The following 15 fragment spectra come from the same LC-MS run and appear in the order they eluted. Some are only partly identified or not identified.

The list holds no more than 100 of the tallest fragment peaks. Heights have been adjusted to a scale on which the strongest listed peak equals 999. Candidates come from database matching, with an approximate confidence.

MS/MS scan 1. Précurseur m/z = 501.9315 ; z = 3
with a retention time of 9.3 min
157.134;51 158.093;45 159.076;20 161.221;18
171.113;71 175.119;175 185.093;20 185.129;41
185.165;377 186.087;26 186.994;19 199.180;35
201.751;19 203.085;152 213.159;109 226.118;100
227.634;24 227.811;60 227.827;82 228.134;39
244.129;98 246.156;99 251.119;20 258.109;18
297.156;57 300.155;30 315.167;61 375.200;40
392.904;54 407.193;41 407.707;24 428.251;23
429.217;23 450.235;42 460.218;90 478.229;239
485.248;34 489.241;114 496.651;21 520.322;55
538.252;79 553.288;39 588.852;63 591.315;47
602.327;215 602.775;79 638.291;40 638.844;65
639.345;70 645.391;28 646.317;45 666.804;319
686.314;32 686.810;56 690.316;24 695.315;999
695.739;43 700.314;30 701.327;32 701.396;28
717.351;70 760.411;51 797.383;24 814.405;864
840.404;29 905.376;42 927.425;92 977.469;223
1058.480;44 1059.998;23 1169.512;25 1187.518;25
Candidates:
  VLADKYPDLNEAR, probability 99%
Precursor error: -0.2 ppm; Observed mass: 1502.773 Da
Annotated peaks:
mz,ion
158.093,y1-NH3
175.119,y1
185.165,a2
213.159,b2
246.156,y2
300.155,LAD internal
315.167,ADK internal
375.200,y3
407.193,DKY internal
407.707,y7^2
428.251,LADK internal
478.229,ADKY internal
489.241,y4
553.288,y9^2
602.327,y5
646.317,y11^2
717.351,y6
797.383,y7-NH3
814.405,y7
977.469,y8

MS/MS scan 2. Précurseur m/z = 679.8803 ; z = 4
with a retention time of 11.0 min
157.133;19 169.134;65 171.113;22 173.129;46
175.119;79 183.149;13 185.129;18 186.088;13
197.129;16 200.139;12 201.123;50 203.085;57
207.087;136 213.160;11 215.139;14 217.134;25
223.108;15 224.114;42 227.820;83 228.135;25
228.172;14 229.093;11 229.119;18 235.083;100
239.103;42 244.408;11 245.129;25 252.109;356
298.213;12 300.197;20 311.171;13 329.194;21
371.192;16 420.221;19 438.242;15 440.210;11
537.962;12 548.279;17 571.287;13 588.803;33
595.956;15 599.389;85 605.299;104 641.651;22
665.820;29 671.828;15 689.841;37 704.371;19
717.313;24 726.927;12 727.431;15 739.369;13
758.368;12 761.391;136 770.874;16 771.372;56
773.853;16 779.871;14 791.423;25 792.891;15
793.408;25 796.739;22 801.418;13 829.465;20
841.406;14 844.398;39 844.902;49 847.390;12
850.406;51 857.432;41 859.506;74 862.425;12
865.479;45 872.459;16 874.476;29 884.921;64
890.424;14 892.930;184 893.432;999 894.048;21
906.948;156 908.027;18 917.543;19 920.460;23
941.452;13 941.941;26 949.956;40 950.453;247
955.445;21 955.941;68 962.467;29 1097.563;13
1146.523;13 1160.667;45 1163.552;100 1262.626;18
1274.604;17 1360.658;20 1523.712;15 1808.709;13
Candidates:
  VKVTVLGEKELAAGGYGGLIGVGQGSTR, probability 90%
Precursor error: +0.1 ppm; Observed mass: 2715.492 Da
Annotated peaks:
mz,ion
175.119,y1
228.172,b2
420.221,y4
548.279,y5
605.299,y6
704.371,y7
726.927,b15^2
727.431,b15^2 M+1
761.391,y8
865.479,b18^2
874.476,y9

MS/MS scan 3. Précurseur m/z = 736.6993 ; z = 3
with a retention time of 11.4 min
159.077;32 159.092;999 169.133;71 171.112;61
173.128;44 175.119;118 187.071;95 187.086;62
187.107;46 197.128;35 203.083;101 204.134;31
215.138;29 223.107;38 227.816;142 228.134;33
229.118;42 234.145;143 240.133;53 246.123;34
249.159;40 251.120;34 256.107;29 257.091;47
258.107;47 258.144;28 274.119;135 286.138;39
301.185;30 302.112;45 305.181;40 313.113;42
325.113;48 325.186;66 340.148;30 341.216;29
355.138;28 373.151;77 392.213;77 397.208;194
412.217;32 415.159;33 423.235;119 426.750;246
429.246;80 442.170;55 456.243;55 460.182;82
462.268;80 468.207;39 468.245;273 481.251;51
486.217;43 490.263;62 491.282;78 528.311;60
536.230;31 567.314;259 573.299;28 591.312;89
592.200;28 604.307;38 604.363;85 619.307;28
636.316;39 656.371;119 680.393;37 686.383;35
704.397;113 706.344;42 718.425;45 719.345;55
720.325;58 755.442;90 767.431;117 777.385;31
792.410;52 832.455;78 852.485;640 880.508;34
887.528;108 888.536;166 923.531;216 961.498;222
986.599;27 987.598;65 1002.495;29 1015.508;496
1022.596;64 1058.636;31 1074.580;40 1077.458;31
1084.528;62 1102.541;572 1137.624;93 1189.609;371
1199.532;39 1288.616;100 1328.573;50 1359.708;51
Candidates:
  GTVLFHEGDAGDELYIVSTGK, probability 90%
Precursor error: +0.7 ppm; Observed mass: 2207.076 Da
Annotated peaks:
mz,ion
159.077,b2
187.107,y2-NH3
204.134,y2
240.133,b3-H2O
258.144,b3
305.181,y3
392.213,y4
491.282,y5
591.312,y11^2
604.363,y6
767.431,y7
880.508,y8
1199.532,b12
1328.573,b13

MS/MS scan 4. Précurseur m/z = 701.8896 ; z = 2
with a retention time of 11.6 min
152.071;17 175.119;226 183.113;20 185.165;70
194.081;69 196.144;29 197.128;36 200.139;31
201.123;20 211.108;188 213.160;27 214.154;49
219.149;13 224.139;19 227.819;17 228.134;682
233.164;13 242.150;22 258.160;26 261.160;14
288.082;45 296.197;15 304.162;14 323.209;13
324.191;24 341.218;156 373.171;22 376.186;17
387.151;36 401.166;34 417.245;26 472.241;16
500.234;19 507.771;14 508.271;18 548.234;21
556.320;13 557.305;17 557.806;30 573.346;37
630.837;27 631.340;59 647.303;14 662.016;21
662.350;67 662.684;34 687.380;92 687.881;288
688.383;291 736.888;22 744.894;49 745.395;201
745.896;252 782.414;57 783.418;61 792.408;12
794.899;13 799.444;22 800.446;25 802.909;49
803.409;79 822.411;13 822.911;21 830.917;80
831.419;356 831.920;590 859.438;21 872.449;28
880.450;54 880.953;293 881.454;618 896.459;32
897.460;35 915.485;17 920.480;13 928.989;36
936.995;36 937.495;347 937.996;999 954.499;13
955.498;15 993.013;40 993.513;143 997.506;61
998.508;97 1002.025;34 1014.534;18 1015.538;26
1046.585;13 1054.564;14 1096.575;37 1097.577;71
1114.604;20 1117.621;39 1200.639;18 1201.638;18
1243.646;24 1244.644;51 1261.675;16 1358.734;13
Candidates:
  WVASAITGEVTLR, probability 90%
Precursor error: +2.2 ppm; Observed mass: 1401.765 Da
Annotated peaks:
mz,ion
175.119,y1
258.160,a2
897.460,b9-H2O
1014.534,b10
1046.585,y10
1097.577,b11-H2O
1117.621,y11
Likely interfering peptide: VQLVGDDLFVTNPERLER [z=3] - b2 228.134, y2 304.162, b3 341.218, y3 417.245, y4 573.346, y6 799.444

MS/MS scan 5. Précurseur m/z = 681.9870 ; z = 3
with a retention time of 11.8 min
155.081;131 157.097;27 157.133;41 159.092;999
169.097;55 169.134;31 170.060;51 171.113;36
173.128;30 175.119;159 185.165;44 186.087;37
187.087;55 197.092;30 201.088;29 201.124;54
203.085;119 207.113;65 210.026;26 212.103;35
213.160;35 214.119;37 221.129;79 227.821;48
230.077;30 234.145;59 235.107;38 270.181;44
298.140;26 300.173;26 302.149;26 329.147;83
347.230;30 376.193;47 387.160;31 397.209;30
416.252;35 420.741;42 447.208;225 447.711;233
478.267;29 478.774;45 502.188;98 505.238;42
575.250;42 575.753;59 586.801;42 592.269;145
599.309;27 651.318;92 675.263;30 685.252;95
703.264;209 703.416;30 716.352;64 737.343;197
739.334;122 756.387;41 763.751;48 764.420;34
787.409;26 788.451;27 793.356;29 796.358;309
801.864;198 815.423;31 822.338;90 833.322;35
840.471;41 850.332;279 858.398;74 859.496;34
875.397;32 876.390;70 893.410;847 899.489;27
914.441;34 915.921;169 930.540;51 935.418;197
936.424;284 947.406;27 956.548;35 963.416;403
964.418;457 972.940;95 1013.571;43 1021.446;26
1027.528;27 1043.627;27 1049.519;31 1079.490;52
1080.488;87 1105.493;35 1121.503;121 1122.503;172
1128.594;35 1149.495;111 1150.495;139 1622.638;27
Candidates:
  VNDLEGDESLYREMFAR, probability 99%
Precursor error: +1.2 ppm; Observed mass: 2042.939 Da
Annotated peaks:
mz,ion
175.119,y1
197.092,b2-NH3
214.119,b2
329.147,b3
376.193,y3-NH3
586.801,y9^2
651.318,y10^2
737.343,y12^2
793.356,y13-NH3^2
801.864,y13^2
858.398,y14^2
915.921,y15^2
935.418,b16^2
972.940,y16^2

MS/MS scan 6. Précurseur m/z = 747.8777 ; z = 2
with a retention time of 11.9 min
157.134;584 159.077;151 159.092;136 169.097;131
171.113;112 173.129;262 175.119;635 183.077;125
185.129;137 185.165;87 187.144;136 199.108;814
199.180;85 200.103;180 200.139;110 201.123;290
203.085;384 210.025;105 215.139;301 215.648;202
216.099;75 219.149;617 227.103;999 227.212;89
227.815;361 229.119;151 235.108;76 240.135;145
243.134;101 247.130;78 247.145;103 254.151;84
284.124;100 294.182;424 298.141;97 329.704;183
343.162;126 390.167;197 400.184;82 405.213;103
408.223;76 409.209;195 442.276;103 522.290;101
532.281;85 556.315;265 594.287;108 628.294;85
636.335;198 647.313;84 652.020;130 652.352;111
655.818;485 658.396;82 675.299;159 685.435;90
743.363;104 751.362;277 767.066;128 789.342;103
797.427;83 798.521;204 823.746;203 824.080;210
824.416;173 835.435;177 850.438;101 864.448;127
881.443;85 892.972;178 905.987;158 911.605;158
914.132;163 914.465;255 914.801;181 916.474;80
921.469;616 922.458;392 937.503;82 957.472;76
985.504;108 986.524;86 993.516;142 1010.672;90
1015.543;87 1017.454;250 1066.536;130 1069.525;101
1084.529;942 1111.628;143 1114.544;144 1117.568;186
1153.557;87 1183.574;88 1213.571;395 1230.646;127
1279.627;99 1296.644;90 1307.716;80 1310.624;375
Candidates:
  AIPEYGLDNIDFK, probability 99%
Precursor error: +0.4 ppm; Observed mass: 1493.741 Da
Annotated peaks:
mz,ion
157.134,a2
185.129,b2
294.182,y2
343.162,LDN internal
390.167,PEY internal
400.184,GLDN internal
409.209,y3
522.290,y4
636.335,y5
655.818,y11^2
675.299,PEYGLD internal
751.362,y6
864.448,y7
921.469,y8
1069.525,b10-NH3
1084.529,y9
1183.574,b11-H2O
1213.571,y10
1310.624,y11

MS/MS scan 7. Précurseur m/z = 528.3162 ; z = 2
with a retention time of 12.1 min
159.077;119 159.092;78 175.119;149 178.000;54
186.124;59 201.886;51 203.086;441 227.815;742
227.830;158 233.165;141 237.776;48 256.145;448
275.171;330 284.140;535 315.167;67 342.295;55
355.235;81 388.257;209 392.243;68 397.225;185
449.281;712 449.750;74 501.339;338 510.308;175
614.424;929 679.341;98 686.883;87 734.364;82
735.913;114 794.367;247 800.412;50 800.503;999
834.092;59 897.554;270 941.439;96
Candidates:
  SAPWLLIGAK, probability 99%
Precursor error: +0.3 ppm; Observed mass: 1054.618 Da
Annotated peaks:
mz,ion
159.077,b2
159.092,imm(W)
256.145,PW-CO internal
275.171,y3
284.140,PW internal
355.235,LIGA internal
388.257,y4
392.243,y7-NH3^2
397.225,PWL internal
449.281,y8^2
501.339,y5
510.308,PWLL internal
614.424,y6
800.503,y7
897.554,y8

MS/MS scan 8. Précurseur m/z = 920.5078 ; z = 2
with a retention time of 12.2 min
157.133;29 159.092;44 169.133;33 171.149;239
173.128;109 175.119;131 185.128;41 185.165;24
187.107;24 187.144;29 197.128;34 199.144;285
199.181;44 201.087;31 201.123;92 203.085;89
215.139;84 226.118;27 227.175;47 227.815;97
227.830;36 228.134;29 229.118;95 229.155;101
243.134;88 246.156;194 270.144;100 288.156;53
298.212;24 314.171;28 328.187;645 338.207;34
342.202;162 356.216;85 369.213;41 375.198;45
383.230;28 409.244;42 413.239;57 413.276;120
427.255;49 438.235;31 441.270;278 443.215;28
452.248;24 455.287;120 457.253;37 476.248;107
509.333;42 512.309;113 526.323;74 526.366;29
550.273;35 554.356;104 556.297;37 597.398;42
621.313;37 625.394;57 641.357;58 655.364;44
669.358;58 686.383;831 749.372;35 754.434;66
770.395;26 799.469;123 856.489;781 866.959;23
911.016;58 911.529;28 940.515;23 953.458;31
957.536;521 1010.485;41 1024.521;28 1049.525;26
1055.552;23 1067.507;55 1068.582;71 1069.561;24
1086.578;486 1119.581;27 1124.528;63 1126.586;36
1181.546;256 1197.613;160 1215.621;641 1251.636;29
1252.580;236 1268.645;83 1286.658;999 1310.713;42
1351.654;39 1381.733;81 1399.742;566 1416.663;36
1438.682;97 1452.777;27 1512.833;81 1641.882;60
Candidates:
  VVELLAEETGLPITEAR, probability 50%
  VVEILAEETGLPITEAR, probability 50%
Leucine and isoleucine cannot be told apart here.
Observed mass: 1839.001 Da
Annotated peaks under the best match:
mz,ion
157.133,LA-CO internal
171.149,a2
175.119,y1
185.128,LA internal
187.144,IT-CO internal
197.128,IT-H2O internal
199.144,b2
199.181,LL-CO internal
201.087,AE internal
201.123,VE-CO internal
215.139,IT internal
227.175,LL internal
229.118,VE internal
243.134,EL internal
246.156,y2
298.212,LLA internal
314.171,LAE internal
328.187,b3
338.207,ELL-H2O internal
342.202,VEL internal
356.216,ELL internal
369.213,TGLP internal
375.198,y3
413.276,a4
427.255,ELLA internal
441.270,b4
443.215,LAEE internal
455.287,VELL internal
476.248,y4
554.356,b5
597.398,a6
625.394,b6
669.358,y6-NH3
686.383,y6
754.434,b7
799.469,y7
856.489,y8
940.515,y9-NH3
957.536,y9
1069.561,y10-NH3
1086.578,y10
1197.613,y11-H2O
1215.621,y11
1268.645,y12-H2O
1286.658,y12
1381.733,y13-H2O
1399.742,y13
1512.833,y14
1641.882,y15

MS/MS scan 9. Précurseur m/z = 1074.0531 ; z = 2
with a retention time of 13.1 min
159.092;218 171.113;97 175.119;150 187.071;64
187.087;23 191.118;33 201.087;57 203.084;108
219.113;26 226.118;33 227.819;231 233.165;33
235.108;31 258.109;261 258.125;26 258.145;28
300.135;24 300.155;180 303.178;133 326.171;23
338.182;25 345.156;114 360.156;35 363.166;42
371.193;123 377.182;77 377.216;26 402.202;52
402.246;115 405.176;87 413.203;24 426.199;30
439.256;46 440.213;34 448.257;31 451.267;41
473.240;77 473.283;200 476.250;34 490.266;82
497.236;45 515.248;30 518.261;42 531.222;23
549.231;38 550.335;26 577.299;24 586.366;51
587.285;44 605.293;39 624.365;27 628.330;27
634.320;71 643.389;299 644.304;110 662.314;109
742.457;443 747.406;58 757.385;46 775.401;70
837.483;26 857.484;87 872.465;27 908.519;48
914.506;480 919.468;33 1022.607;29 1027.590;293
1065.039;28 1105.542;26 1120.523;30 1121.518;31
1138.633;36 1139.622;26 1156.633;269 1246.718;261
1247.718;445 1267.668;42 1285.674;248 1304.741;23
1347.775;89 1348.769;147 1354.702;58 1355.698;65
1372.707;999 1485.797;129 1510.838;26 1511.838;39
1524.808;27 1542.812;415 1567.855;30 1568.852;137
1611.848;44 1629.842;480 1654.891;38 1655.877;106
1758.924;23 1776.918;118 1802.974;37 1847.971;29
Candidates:
  IGEAFSGISEELGDVGLAVQR, probability 99%
Precursor error: +0.5 ppm; Observed mass: 2146.092 Da
Annotated peaks:
mz,ion
171.113,b2
175.119,y1
187.071,GE internal
191.118,AF-CO internal
201.087,EA internal
219.113,AF internal
235.108,FS internal
258.109,GEA internal
258.145,SGI internal
300.155,b3
303.178,y2
363.166,AFSG internal
371.193,b4
402.246,y3
405.176,GEAF internal
473.283,y4
490.266,a5
518.261,b5
577.299,a6
586.366,y5
587.285,b6-H2O
605.293,b6
634.320,a7
643.389,y6
644.304,b7-H2O
662.314,b7
742.457,y7
747.406,a8
757.385,b8-H2O
775.401,b8
857.484,y8
914.506,y9
1027.590,y10
1065.039,parent-H2O^2
1120.523,b11
1121.518,b11 M+1
1156.633,y11
1267.668,y12-H2O
1285.674,y12
1354.702,y13-H2O
1355.698,y13-H2O M+1
1372.707,y13
1485.797,y14
1524.808,y15-H2O
1542.812,y15
1611.848,y16-H2O
1629.842,y16
1776.918,y17

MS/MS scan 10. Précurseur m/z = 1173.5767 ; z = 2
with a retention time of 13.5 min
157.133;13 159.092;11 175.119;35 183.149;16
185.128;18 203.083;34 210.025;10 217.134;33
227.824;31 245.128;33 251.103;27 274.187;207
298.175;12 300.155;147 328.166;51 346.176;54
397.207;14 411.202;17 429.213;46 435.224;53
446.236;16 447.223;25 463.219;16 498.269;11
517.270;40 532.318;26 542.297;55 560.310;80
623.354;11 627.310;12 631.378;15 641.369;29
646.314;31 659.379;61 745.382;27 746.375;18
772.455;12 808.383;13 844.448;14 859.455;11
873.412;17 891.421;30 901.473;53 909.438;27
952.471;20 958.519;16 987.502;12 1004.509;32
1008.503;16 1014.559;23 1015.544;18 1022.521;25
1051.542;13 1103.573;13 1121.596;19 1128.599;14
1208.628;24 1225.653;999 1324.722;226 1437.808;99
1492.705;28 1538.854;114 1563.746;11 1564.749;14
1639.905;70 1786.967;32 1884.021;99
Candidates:
  QGQLGLWAPMFGQEAAQIGMGR, probability 60%
  ELREAQGHTEATPEAPTPTPGR as its M+1 isotope, probability 15%
Another sequence also explains some of the peaks.
Observed mass: 2345.139 Da
Annotated peaks under the best match:
mz,ion
159.092,imm(W)
175.119,y1
1008.503,y19-NH3^2
1492.705,y14
1563.746,y15
1564.749,y15 M+1

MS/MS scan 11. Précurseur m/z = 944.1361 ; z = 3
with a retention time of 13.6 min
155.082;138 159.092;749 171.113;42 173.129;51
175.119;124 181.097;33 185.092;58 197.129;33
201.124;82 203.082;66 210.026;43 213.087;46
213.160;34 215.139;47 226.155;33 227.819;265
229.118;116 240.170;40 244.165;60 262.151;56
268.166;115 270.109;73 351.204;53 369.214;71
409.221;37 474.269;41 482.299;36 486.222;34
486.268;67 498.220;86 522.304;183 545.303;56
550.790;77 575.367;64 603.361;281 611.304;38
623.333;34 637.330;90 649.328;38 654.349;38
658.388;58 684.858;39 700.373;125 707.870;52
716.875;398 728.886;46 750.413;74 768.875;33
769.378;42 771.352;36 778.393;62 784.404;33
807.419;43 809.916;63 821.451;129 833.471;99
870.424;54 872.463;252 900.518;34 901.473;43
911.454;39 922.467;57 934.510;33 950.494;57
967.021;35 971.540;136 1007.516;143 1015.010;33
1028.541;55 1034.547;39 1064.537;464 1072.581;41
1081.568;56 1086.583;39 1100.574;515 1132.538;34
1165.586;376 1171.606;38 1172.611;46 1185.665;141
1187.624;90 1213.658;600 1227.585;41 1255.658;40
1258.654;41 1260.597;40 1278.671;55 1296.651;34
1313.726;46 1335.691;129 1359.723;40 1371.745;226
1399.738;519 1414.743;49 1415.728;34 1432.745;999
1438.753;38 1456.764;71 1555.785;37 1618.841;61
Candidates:
  VTDPATGEVVEEFPTATDAEILAALDR, probability 90%
Precursor error: -2.0 ppm; Observed mass: 2829.386 Da
Annotated peaks:
mz,ion
173.129,a2
175.119,y1
201.124,b2
474.269,y4
545.303,y5
658.388,y6
728.886,y14^2
771.352,b8
870.424,b9
900.518,y8
922.467,y17-H2O^2
971.540,y9
1086.583,y10
1165.586,y22-NH3^2
1187.624,y11
1227.585,b12
1258.654,y12
1359.723,y13
1438.753,y14-H2O
1456.764,y14
Likely interfering peptide: KGIYPNLDYPSGPAYHLMGFDTEQFTPIFVMAR [z=4] - y5 623.333, y7 833.471, b8 901.473, b9 1064.537

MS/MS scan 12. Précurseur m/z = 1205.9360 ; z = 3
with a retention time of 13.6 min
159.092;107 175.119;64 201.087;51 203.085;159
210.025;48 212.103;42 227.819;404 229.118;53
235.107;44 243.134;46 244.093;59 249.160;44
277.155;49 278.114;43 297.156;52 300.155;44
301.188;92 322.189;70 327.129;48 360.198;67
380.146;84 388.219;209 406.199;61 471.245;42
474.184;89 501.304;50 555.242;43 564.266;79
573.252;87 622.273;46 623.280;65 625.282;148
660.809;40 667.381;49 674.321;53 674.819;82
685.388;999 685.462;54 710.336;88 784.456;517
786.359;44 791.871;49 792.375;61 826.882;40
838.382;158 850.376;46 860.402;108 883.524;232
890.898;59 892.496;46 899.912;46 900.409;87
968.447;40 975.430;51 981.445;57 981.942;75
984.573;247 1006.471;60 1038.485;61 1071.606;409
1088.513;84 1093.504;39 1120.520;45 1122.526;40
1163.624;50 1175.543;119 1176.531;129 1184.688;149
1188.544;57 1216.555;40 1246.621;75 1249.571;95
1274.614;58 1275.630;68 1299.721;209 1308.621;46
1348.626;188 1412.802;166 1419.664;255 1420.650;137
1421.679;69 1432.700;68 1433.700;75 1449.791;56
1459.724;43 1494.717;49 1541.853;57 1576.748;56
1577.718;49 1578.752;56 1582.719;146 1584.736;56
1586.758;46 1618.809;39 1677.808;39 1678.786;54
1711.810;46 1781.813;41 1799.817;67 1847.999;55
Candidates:
  TQGLWHDPANEVAYSEYLELDLSTVVPSISGPK, probability 99%
Precursor error: +2.2 ppm; Observed mass: 3614.786 Da
Annotated peaks:
mz,ion
159.092,imm(W)
212.103,b2-H2O
229.118,EV internal
235.107,AY internal
243.134,LE internal
244.093,NE internal
249.160,YL-CO internal
277.155,YL internal
300.155,EVA internal
301.188,y3
380.146,YSE internal
388.219,y4
406.199,EYL internal
471.245,LELD internal
501.304,y5
625.282,b11^2
667.381,y7-H2O
674.819,b12^2
685.388,y7
710.336,b13^2
784.456,y8
791.871,b14^2
792.375,b14^2 M+1
826.882,b15-NH3^2
838.382,b7
883.524,y9
890.898,b16-H2O^2
899.912,b16^2
900.409,b16^2 M+1
981.445,b17^2
981.942,b17^2 M+1
984.573,y10
1006.471,b9
1071.606,y11
1093.504,b19-H2O^2
1120.520,b10
1184.688,y12
1216.555,b21^2
1249.571,b11
1299.721,y13
1348.626,b12
1412.802,y14
1419.664,b13
1541.853,y15
1582.719,b14
1677.808,b31-H2O^2

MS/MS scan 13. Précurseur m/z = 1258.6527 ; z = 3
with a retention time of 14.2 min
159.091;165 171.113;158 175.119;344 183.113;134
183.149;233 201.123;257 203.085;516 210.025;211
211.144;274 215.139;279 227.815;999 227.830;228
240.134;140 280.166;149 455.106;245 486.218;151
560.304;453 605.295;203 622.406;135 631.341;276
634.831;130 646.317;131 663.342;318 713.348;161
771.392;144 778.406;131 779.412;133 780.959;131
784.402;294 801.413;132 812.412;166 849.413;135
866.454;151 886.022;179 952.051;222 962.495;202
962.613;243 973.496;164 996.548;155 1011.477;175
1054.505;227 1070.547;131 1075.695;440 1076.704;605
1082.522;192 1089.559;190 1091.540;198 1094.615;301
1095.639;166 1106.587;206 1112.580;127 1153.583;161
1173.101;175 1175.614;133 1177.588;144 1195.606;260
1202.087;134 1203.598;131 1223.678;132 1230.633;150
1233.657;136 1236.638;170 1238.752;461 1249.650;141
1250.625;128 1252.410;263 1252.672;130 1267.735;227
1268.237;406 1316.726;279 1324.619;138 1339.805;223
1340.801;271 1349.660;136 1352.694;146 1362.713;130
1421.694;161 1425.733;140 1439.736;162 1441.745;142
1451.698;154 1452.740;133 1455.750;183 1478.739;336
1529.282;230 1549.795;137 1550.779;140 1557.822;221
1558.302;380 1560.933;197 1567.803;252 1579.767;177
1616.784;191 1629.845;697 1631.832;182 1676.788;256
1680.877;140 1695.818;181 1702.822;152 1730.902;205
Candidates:
  EGLPTIRDIVEQTDLYTVTPDTPISQLFAPSSAAK, probability 90%
Precursor error: -1.3 ppm; Observed mass: 3772.936 Da
Annotated peaks:
mz,ion
201.123,y2-NH3
560.304,y6
631.341,y7
778.406,y8
779.412,y8 M+1
784.402,b14^2
1089.559,y11-NH3
1094.615,b10
1106.587,y11
1112.580,b20-H2O^2
1203.598,y23-NH3^2
1223.678,b11
1252.672,parent-H2O^3
1316.726,y13
1549.795,b14-H2O
1550.779,b14-NH3
1567.803,b14
1629.845,y16
1680.877,b15
1730.902,y17

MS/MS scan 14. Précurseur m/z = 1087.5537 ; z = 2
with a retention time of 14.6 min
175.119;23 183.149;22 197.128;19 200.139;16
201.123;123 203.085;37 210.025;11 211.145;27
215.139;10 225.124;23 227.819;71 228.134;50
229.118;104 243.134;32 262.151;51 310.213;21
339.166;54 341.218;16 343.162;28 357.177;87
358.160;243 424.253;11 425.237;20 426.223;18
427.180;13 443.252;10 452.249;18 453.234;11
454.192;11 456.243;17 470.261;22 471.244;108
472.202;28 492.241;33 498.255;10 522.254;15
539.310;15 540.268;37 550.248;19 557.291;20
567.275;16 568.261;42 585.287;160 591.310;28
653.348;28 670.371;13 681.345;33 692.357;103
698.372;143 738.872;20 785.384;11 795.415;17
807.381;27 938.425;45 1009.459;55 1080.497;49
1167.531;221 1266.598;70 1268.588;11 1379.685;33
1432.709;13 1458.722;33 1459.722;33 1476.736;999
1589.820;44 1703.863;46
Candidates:
  DIELNIPLVSAAMDTVTESR, probability 99%
Precursor error: -0.4 ppm; Observed mass: 2173.093 Da
Annotated peaks:
mz,ion
175.119,y1
183.149,IP-CO internal
200.139,LN-CO internal
201.123,a2
203.085,AM internal
211.145,IP internal
215.139,IE-CO internal
225.124,IE-H2O internal
228.134,LN internal
229.118,b2
243.134,IE internal
262.151,y2
310.213,PLV internal
339.166,ELN-H2O internal
341.218,LNI internal
357.177,ELN internal
358.160,b3
443.252,a4
453.234,b4-H2O
470.261,IELN internal
471.244,b4
492.241,y4
557.291,a5
567.275,b5-H2O
568.261,b5-NH3
585.287,b5
591.310,y5
681.345,b6-NH3
692.357,y6
698.372,b6
738.872,y14^2
807.381,y7
938.425,y8
1009.459,y9
1080.497,y10
1167.531,y11
1266.598,y12
1379.685,y13
1458.722,y14-H2O
1459.722,y14-NH3
1476.736,y14
1589.820,y15
1703.863,y16

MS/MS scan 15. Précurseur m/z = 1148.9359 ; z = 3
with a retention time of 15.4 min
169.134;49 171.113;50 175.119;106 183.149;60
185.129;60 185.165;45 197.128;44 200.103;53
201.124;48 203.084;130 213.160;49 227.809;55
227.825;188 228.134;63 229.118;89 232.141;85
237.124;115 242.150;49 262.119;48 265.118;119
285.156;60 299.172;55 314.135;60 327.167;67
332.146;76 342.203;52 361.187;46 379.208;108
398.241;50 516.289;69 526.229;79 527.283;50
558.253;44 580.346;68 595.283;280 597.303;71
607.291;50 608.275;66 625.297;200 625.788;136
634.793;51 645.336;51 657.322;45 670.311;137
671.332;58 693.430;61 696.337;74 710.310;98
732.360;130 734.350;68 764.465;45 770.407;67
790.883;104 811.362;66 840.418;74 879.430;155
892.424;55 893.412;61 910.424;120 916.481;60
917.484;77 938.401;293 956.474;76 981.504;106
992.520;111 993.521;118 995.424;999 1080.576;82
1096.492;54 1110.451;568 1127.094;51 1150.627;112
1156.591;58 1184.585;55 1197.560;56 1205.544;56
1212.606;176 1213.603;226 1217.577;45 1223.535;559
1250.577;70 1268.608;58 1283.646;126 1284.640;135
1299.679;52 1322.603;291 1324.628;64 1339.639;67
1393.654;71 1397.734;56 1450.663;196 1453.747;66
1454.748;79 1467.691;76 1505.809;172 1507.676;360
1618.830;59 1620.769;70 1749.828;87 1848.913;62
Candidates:
  IAAGGPILAEQEIDDVFSLPTQVVGSGEMFLLK, probability 90%
Precursor error: -1.1 ppm; Observed mass: 3443.786 Da
Annotated peaks:
mz,ion
185.129,b2
580.346,b7
693.430,b8
764.465,b9
981.504,y9
1080.576,y10
1150.627,b12
1212.606,y22^2
1505.809,y14

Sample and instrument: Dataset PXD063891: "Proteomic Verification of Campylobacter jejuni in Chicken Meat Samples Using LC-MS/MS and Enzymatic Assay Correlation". Bacterial colonies isolated from retail chicken meat, screened with a chromogenic hippuricase assay for Campylobacter jejuni, were analysed by shotgun proteomics to verify species identity. Isolates with both positive and negative enzymatic results were included. The sample: material: bacterial colonies isolated from retail chicken meat; medium: selective agar, microaerobic, 37 °C; extract: whole-cell lysate, in-gel trypsin digest. The peptides result from digestion with trypsin. The spectra were recorded on Orbitrap Exploris 240.